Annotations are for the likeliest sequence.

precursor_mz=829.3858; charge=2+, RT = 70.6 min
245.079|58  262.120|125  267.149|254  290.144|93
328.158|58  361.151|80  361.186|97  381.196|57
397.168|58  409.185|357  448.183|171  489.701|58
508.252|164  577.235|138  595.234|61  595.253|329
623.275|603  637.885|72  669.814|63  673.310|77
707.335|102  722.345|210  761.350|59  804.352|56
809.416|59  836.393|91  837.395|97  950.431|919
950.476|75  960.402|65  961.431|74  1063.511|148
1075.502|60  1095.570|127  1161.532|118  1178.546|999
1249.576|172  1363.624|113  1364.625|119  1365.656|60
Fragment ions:
y2	290.144
y3	361.186
y4	508.252
y5	623.275
y6	722.345
y7	836.393
y8	950.431
y9	1063.511
y10	1178.546
y11	1249.576
y12	1363.624
b3	409.185
b5	595.253
y10-NH3	1161.532
y12-H2O^2+	673.310
b5-H2O	577.235
b7-H2O	804.352
a2	267.149
a3	381.196
internal FN	262.120
internal FNAD	448.183
y7 M+1	837.395
y12 M+1	1364.625
Assignment: FFNADINNVDFADR
Estimated confidence: 0.99
Other contenders: nothing close
Calculated monoisotopic mass: 1656.7532 Da; Error: +2.3 ppm; Bond coverage: 11 of 13; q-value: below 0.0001; Neutral mass: 1656.757 Da

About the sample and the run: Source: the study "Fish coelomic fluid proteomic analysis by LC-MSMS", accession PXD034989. Digestion of the proteins employed trypsin. Spectra from timsTOF Pro.